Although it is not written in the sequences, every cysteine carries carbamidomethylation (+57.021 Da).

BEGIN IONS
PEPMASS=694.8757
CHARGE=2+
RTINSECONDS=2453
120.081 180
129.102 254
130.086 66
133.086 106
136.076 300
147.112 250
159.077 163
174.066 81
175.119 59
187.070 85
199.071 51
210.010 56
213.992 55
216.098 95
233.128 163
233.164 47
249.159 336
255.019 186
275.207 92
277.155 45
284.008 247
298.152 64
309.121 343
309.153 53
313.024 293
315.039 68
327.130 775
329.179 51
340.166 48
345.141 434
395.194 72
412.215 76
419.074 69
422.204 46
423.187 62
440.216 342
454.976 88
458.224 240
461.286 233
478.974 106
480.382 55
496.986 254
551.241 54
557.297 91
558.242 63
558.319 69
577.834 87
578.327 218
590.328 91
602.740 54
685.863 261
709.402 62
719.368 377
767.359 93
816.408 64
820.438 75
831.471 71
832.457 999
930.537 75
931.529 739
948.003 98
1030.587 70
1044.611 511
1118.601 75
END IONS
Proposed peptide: ESQLVLQ(deam)EWKK
Probability correct: 99%
Modifications: deamidation on Q7
Chemical formula: C63H101N15O20
Calculated monoisotopic mass: 1387.7347 Da
Mass error: +1.5 ppm
Share of listed intensity explained: 57%
Backbone bonds with an ion: 8 of 10
Protein: 5'-nucleotidase domain-containing protein 3 (NT5DC3, Q86UY8)
Matched peaks: {"129.102": "y1-H2O", "130.086": "y1-NH3", "147.112": "y1", "199.071": "b2-H2O", "216.098": "internal SQ", "275.207": "y2", "327.130": "b3-H2O", "329.179": "internal SQL", "345.141": "b3", "440.216": "b4-H2O", "458.224": "b4", "461.286": "y3", "557.297": "b5", "577.834": "y9-H2O++", "578.327": "y9-NH3++", "590.328": "y4", "685.863": "precursor-H2O++", "719.368": "y5", "832.457": "y6", "931.529": "y7", "1044.611": "y8"}

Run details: Sample organism: Homo sapiens. Peptides were fragmented with HCD.